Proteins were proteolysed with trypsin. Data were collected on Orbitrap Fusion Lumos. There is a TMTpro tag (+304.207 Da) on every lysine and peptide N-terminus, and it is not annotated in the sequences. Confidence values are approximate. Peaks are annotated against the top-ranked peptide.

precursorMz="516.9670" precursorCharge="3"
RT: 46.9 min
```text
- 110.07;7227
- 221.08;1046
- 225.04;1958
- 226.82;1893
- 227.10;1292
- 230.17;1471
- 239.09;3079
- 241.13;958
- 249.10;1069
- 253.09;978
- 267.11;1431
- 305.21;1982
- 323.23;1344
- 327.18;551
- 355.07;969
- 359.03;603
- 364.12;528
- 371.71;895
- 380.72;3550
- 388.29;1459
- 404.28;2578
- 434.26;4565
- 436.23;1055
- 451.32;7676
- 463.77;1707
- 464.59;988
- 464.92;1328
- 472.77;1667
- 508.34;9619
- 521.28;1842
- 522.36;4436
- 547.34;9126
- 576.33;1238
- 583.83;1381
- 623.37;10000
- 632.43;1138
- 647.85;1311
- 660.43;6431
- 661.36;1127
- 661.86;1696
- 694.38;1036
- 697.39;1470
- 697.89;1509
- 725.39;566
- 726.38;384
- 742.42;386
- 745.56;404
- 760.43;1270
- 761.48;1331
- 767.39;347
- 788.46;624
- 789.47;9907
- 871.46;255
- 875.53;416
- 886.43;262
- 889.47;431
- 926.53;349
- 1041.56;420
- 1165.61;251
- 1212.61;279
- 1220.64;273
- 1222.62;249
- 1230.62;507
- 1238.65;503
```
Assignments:
451.32: y1
508.34: y2
623.37: y3
760.43: y4
380.72: y4^2
889.47: y5
434.26: b1
547.34: b2
660.43: b3
789.47: b4
926.53: b5
463.77: b5^2
1041.56: b6
521.28: b6^2
742.42: y4-H2O
871.46: y5-H2O
436.23: y5-H2O^2
632.43: a3
761.48: a4
249.10: int. EH-H2O
253.09: int. HN(deam)
267.11: int. EH
110.07: Imm-H
305.21: cleaved tag
Best match: ELIEHN(deam)GK
Conf.: 99%
Formula: C56[13C]14H115N13[15N]4O21
Error: -0.8 ppm
Explained intensity: 65%
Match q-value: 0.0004
Measured neutral mass: 1547.879 Da
Order not shown by the fragments: none